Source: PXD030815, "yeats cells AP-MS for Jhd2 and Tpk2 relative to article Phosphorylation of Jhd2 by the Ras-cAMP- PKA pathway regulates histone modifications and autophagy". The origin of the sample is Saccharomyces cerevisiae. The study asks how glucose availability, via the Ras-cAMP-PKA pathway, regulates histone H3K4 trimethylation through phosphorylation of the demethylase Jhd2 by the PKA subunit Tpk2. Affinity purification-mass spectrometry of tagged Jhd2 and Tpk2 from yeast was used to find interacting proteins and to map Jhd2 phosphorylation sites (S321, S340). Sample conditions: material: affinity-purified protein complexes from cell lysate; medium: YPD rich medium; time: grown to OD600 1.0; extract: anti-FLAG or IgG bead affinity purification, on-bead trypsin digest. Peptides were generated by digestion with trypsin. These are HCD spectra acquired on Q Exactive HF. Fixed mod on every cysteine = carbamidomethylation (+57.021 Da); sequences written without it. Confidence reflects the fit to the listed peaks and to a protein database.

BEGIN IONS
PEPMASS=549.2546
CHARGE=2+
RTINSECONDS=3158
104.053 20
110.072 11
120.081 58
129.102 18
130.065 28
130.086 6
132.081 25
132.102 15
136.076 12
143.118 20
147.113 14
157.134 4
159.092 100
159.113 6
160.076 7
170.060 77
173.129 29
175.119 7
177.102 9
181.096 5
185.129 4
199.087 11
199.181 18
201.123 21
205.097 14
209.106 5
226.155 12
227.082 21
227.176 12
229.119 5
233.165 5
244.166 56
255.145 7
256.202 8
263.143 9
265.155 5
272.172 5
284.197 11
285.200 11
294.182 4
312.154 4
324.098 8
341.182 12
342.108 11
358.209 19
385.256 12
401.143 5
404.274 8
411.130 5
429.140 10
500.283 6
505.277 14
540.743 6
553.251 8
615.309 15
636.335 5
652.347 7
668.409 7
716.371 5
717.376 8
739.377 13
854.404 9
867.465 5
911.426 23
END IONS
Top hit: WGDSFFNPK
Reliability: firm
Competing matches: n/a
Modifications: none
Formula: C53H68N12O14
Error: -2.9 ppm
Backbone bonds with an ion: 8 of 8
Taxon: Saccharomyces cerevisiae
Measured neutral mass: 1096.495 Da
Stretches of unproven order: none
Peaks accounted for: imm. F 120.081 | y1-H2O 129.102 | y1-NH3 130.086 | y1 147.113 | imm. W 159.092 | y2-H2O 226.155 | y2 244.166 | y3-NH3 341.182 | y3 358.209 | y4 505.277 | precursor-NH3^2 540.743 | y5 652.347 | y6 739.377 | y7 854.404 | y8 911.426